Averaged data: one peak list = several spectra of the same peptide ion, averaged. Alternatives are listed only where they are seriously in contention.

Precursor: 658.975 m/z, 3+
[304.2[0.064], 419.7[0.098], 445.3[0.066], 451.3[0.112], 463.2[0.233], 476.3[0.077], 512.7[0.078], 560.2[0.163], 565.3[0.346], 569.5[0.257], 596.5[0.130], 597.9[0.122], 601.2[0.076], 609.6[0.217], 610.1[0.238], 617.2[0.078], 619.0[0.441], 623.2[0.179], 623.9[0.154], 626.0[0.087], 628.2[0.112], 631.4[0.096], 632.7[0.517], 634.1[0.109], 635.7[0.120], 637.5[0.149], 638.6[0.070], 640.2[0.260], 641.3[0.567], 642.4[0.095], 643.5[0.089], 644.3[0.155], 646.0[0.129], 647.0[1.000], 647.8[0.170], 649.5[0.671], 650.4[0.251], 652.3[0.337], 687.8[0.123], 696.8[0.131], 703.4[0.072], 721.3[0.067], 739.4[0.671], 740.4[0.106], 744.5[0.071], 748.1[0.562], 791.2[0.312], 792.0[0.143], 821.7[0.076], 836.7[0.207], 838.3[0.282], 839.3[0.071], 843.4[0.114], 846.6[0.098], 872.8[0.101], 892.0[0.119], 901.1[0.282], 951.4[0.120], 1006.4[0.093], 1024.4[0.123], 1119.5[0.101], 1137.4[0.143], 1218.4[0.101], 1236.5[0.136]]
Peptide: ETYSPAM[+15.9949]DILVSSNFER
Posterior probability: 99%
Next best: n/a
Annotated peaks: 304.2 y2; 419.7 y7²⁺; 451.3 y3; 463.2 b4-H2O; 476.3 y8²⁺; 512.7 b9²⁺; 560.2 b5-H2O or b10-H2O²⁺; 565.3 y4; 569.5 b10²⁺; 619.0 b11²⁺; 649.5 b6; 650.4 b6+i; 652.3 y5; 696.8 b13-H2O²⁺; 721.3 y6-H2O; 739.4 y6; 740.4 y6+i; 748.1 y13²⁺; 791.2 y14²⁺; 836.7 b15²⁺; 838.3 y7; 839.3 y7+i; 872.8 y15²⁺; 892.0 b16-H2O²⁺; 901.1 b16²⁺; 951.4 y8; 1006.4 b9-H2O; 1024.4 b9; 1119.5 b10-H2O; 1137.4 b10; 1236.5 b11

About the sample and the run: Species of origin: Schizosaccharomyces pombe. For these spectra the fragmentation method was CID. Low-resolution MS/MS; allow 0.5 m/z on fragment masses.